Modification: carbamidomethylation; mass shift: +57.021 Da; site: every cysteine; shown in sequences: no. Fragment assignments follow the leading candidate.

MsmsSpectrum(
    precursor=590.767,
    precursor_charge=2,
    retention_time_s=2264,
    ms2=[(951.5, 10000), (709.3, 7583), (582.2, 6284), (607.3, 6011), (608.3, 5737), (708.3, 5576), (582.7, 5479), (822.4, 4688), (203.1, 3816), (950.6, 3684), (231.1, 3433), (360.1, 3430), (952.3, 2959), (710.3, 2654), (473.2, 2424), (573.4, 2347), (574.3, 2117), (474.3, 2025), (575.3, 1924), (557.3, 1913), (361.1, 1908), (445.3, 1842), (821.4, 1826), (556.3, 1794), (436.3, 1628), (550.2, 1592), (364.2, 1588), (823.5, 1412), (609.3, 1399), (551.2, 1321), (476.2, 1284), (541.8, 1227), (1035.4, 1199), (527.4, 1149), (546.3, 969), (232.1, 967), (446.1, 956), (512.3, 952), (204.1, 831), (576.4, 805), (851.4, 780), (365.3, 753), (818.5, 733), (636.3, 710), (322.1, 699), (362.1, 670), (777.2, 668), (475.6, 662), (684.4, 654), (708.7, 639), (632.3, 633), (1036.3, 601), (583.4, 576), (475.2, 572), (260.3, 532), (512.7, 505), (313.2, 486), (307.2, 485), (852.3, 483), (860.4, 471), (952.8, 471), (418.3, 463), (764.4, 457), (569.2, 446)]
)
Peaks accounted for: y2+ at 307.2 | y3+ at 364.2 | y5+ at 550.2 | y6+ at 607.3 | y7+ at 708.3 | y8+ at 821.4 | y9+ at 950.6 | b2+ at 231.1 | b3+ at 360.1 | b4+ at 473.2 | b5-H2O+ at 556.3 | a2+ at 203.1 | a4+ at 445.3 | a5+ at 546.3 | parent-H2O++ at 582.2 | parent-NH3++ at 582.7
Proposed peptides:
#1 VMEITGGEGCK, 99%
Mods: only the fixed ones | Molecular formula: C47H81N13O18S2 | Bonds covered: 7 of 10 | Protein: Enoyl reductase (ER) domain-containing protein (AB1Y20_014474, A0AB34IGV4) | Organism: Prymnesium parvum | Precursor neutral mass: 1179.519 Da | Order taken from the database: V1-M2, G7-E8, C10-K11

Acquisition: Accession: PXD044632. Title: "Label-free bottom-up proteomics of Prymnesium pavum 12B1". The sample material stems from Prymnesium parvum. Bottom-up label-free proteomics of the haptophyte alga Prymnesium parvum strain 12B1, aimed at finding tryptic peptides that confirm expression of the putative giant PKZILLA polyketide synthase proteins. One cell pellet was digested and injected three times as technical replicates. Digestion enzyme: trypsin. The mass spectrometer used was Orbitrap Fusion, with CID as the fragmentation method. Fragment tolerance: 0.5 m/z.